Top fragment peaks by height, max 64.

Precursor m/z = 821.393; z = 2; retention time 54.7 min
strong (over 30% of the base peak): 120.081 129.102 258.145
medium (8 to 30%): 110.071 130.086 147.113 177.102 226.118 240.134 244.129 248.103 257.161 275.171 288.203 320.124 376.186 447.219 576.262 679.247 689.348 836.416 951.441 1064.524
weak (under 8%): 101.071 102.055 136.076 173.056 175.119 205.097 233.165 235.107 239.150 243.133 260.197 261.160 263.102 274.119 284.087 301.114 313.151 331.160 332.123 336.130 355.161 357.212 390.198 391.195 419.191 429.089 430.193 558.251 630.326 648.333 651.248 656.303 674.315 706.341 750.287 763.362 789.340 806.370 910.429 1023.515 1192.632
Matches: {"[Carbamyl]-GFSDKLDFLEGDQK": "99%"}
PTMs: carbamylation on the N-terminus
Theoretical neutral mass: 1640.7682 Da
Bonds covered: 10 of 13
Protein's organism: Homo sapiens
Labelled peaks:
immonium F	120.081
y1-H2O	129.102
y2-NH3	258.145
y2-H2O	257.161
y2	275.171
y4	447.219
y1	147.113
y1-NH3	130.086
b2	248.103
int. LDF	376.186
y8	951.441
y9	1064.524
y5	576.262
y7	836.416
int. DK	244.129
y6	689.348
immonium Q	101.071
int. SDK-H2O	313.151
y5-H2O	558.251
b7	806.370
int. SDK	331.160
y3	390.198
int. LE	243.133
int. GD	173.056
b6-NH3	674.315
int. DF	263.102
int. FS	235.107
int. FL-CO	233.165
b7-NH3	789.340
int. DKL	357.212
int. FL	261.160
immonium E	102.055
y4-NH3	430.193
int. GDQ	301.114

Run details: Organism: Homo sapiens. The sample: clinical group: histologically normal; time: adult; material: CD4+ T cells; extract: basic reversed-phase peptide fractionation; method: basic reversed-phase fractionation, LTQ Orbitrap Velos; fraction: 04. Cleaved with trypsin. Acquired with HCD fragmentation.